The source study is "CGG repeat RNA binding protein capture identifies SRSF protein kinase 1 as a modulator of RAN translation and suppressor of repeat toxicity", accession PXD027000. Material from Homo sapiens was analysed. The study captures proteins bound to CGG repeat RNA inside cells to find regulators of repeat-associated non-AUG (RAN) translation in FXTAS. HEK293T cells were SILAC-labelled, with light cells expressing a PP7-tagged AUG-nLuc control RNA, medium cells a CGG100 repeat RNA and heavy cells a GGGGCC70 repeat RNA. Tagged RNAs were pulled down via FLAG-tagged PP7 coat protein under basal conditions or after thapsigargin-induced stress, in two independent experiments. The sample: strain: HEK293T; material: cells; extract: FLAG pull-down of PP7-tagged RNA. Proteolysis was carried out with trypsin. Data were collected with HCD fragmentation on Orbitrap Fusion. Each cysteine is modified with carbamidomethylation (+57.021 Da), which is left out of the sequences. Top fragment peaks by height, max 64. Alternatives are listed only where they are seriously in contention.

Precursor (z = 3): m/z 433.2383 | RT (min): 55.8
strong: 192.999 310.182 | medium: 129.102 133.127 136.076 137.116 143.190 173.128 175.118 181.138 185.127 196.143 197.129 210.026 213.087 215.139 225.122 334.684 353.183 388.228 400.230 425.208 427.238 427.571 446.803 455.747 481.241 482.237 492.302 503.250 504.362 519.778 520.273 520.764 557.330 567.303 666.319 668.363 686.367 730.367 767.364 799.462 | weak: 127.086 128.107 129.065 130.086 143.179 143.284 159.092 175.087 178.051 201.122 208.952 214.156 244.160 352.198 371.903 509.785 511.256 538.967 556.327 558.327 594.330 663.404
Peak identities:
- 181.138: y1+ +R(+6)
- 310.182: y2+ +E
- 425.208: y3+ +D
- 557.330: y4+ +K(+4)
- 686.367: y5+ +E
- 799.462: y6+ +L
- 400.230: y6++
- 668.363: y5-H2O+
- 334.684: y5-H2O++
- 455.747: y7-H2O++
- 519.778: y8-H2O++
- 520.273: y8-NH3++
- 225.122: b2-NH3+
- 352.198: b3-H2O+
- 353.183: b3-NH3+
- 481.241: b4-H2O+
- 594.330: b5-H2O+
- 214.156: a2+
- 427.238: precursor-H2O+++
- 427.571: precursor-NH3+++
Putative peptide: QLQELEK(+4)DER(+6) (0.99)
Chemical formula: C47[13C]6H86[2H]4N16O21; Monoisotopic mass: 1296.6919 Da; Backbone bonds with an ion: 6 of 9; Taxon: Homo sapiens; Stretches of unproven order: Q1-E4